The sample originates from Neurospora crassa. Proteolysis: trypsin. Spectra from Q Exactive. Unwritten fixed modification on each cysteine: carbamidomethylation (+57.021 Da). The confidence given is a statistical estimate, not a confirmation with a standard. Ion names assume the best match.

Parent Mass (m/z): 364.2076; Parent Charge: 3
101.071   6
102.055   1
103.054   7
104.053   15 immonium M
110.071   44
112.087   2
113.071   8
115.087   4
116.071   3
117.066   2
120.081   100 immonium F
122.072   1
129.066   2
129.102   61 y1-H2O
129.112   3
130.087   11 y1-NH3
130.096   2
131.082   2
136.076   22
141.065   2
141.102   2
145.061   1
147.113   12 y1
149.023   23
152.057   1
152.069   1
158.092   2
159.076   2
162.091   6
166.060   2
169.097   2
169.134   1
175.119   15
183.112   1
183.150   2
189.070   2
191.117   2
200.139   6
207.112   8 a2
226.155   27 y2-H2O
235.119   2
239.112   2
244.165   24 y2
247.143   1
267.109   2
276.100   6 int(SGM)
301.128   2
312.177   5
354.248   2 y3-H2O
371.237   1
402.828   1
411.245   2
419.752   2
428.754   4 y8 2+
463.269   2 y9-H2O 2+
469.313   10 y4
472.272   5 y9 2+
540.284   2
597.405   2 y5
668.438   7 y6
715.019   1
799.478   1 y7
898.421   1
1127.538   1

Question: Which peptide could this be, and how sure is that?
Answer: FSGMAKPKPK (confidence 99%)

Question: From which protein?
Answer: DNA topoisomerase 2 (NCU06338, V5IMJ3), residues 1422 to 1431.